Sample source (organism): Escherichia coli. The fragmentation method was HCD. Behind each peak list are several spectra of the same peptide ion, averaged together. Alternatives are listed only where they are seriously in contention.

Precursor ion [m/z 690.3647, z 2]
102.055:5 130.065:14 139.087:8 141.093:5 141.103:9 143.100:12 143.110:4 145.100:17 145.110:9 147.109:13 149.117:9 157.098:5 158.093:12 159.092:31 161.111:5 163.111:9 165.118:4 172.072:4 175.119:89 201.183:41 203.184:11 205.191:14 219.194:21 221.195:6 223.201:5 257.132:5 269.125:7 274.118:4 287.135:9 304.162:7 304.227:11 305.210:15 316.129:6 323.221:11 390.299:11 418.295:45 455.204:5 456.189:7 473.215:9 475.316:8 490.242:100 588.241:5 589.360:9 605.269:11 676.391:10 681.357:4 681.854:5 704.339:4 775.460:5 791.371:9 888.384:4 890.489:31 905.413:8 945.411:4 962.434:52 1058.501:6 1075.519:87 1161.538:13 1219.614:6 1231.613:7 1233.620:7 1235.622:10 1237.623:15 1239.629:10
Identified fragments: y1 at 175.119; y2 at 304.162; y3 at 490.242; y4 at 605.269; y5 at 704.339; y6 at 791.371; y7 at 905.413; y8 at 962.434; b1 at 418.295; b2 at 475.316; b3 at 589.360; b4 at 676.391; b5 at 775.460; b6 at 890.489; y1-NH3 at 158.093; y2-NH3 at 287.135; y3-NH3 at 473.215; y4-NH3 at 588.241; y7-NH3 at 888.384; y8-NH3 at 945.411; a1 at 390.299; parent-H2O^2+ at 681.357; parent-NH3^2+ at 681.854; GN internal at 172.072; WE internal at 316.129; immonium E at 102.055; immonium W at 159.092; whole tag at 305.210
Best match: (itraq8)-LGNSVDWER
Est. probability: 0.99
Molecular formula: C53[13C]7H94N17[15N]O19
From protein: Valine--tRNA ligase (valS, P07118)
Species: Escherichia coli
Order taken from the database: none